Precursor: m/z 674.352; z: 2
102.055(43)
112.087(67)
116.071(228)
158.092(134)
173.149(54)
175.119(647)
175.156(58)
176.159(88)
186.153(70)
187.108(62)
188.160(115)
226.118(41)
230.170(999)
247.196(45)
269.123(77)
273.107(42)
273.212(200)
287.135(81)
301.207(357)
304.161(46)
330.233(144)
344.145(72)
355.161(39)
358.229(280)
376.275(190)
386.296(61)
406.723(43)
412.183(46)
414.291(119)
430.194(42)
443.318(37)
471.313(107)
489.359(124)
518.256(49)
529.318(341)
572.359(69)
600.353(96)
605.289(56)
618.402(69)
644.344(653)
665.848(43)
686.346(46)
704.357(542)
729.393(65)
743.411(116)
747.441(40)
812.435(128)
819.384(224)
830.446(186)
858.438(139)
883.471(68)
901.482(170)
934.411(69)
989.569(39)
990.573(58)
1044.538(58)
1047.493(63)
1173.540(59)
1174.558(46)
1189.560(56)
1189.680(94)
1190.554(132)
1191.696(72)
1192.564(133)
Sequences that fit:
#1 (+229.16)-ALDDVSAE(+14.02)ER	0.90
Chemical formula: C53[13C]4H95N14[15N]O22
Bonds covered: 9 of 9
Protein's organism: Mus musculus
Neutral mass: 1346.689 Da
Residues whose order the peaks leave open: none
Peak annotations:
- immonium E, 102.055
- immonium R-NH3, 112.087
- y1-NH3, 158.092
- y1, 175.119
- int(VS), 187.108
- whole tag, 230.170
- int(E(+14.02)E), 273.107
- a1, 273.212
- y2-NH3, 287.135
- b1, 301.207
- y2, 304.161
- int(LDD), 344.145
- a2, 386.296
- b2, 414.291
- y3-NH3, 430.194
- y4, 518.256
- b3, 529.318
- y5, 605.289
- b4, 644.344
- y6-H2O, 686.346
- y6, 704.357
- b5, 743.411
- b6-H2O, 812.435
- y7, 819.384
- b6, 830.446
- b7-H2O, 883.471
- b7, 901.482
- y8, 934.411
- b8, 1044.538
- y9, 1047.493

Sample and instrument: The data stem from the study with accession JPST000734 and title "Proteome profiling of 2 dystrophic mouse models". The sample was obtained from Mus musculus. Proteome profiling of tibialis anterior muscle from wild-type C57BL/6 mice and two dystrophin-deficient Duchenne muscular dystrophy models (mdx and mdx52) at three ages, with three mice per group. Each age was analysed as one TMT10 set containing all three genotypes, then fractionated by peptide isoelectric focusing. Recorded for this sample: strain: C57BL/6 background; material: tibialis anterior muscle; health: mixed: healthy and Duchenne muscular dystrophy models; time: 16 weeks of age; multiplexed genotypes: wild type, mdx, mdx52 (3 mice each); fraction: IEF fraction 14. Enzyme: trypsin. Instrument = Q Exactive; fragmentation = HCD.